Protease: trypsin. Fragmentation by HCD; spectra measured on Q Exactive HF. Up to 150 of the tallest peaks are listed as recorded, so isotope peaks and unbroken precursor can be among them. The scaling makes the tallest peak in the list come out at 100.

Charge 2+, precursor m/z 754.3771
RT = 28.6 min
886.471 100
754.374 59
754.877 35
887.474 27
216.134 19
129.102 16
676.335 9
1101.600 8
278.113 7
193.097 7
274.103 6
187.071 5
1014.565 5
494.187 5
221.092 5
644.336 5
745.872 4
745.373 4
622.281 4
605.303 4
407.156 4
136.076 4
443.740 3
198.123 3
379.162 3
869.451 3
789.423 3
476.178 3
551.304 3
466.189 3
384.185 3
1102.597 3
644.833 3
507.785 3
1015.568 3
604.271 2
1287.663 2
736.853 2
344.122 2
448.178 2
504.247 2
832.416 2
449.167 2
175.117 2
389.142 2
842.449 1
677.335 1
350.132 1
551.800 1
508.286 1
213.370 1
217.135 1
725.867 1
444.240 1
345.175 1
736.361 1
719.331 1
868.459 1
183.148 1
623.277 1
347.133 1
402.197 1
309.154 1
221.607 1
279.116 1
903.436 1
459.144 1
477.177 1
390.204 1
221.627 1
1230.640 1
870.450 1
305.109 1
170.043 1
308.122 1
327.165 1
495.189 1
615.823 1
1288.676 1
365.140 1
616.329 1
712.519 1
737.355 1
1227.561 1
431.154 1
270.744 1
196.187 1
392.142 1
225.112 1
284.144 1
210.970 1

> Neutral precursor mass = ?
Computed: 1506.740 Da. Method: (m/z − 1.00728) × 2.

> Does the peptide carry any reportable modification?
None to report.

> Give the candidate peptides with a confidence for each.
1) GYGESKPIATNNTR | confident, 99%

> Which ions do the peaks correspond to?
886.471 y8, 754.374 p^2, 754.877 p^2 M+1, 887.474 y8 M+1, 216.134 int SK, 676.335 y6, 1101.600 y10, 278.113 b3, 193.097 a2, 274.103 int GES, 187.071 int GE, 1014.565 y9, 494.187 b5, 221.092 b2, 644.336 y12^2, 745.872 p-H2O^2 M+1, 745.373 p-H2O^2, 622.281 b6, 605.303 y5, 407.156 b4, 136.076 imm(Y), 443.740 y8^2, 198.123 int SK-H2O, 379.162 a4, 869.451 y8-NH3, 789.423 y7, 476.178 b5-H2O, 551.304 y10^2, 466.189 a5, 1102.597 y10 M+1, 644.833 y12^2 M+1, 507.785 y9^2, 1015.568 y9 M+1, 604.271 b6-H2O, 1287.663 y12, 504.247 y4, 832.416 b8, 175.117 y1, 389.142 b4-H2O, 677.335 y6 M+1, 350.132 int YGE, 508.286 y9^2 M+1, 217.135 int SK M+1, 725.867 y13^2, 444.240 y8^2 M+1, 345.175 int ESK, 719.331 b7, 868.459 y8-H2O, 402.197 int GESK, 279.116 b3 M+1, 477.177 b5-H2O M+1, 390.204 y3, 1230.640 y11, 870.450 y8-NH3 M+1, 327.165 int ESK-H2O, 495.189 b5 M+1, 615.823 y11^2, 1288.676 y12 M+1, 616.329 y11^2 M+1

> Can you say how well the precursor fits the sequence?
The m/z calculates to 754.3786, so the error is -2.0 ppm.